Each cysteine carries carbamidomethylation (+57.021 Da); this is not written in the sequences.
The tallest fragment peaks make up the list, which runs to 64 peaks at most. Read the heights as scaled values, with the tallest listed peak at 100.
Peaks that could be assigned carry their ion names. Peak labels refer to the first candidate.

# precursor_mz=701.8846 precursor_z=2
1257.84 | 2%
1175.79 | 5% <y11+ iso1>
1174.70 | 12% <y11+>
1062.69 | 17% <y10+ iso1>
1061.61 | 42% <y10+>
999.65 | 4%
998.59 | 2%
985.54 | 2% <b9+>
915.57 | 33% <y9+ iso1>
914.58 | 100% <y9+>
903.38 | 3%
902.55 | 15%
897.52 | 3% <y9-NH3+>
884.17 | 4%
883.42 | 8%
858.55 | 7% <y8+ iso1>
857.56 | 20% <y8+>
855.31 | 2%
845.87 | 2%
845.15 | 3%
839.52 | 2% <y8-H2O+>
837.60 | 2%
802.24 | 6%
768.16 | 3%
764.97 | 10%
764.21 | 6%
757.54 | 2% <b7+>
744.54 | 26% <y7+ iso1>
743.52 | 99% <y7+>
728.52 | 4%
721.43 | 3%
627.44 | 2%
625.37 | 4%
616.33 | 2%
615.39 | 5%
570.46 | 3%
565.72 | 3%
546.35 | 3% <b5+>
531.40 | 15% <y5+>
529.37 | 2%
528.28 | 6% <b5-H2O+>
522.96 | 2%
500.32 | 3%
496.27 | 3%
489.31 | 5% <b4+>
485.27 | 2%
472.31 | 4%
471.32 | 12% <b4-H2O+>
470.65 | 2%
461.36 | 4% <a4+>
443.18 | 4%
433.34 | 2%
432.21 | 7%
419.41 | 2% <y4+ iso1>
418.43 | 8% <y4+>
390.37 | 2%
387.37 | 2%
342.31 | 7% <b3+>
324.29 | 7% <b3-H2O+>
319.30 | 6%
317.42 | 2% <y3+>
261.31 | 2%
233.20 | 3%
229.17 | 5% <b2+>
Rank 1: EVLFGNPDITGIK, almost certain, 99%
Calculated mass: 1401.7504 Da
Precursor error: +3.0 ppm
Cleavages seen: 9 of 12
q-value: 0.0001
Protein: Dipeptidyl anminopeptidase (B9G79_06675, A0A1Z3N727)
Measured neutral mass: 1401.755 Da

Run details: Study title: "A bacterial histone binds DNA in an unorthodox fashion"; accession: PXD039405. Sample conditions: organism: Bdellovibrio bacteriovorus; material: cells; extract: sucrose gradient top fraction (soluble cytosolic proteins); method: LTQ Orbitrap Velos, CID, 120 min stepped gradient. Proteins were cut into peptides with trypsin. Fragmentation was carried out by CID. The fragment scans are low resolution (about ±0.5 m/z).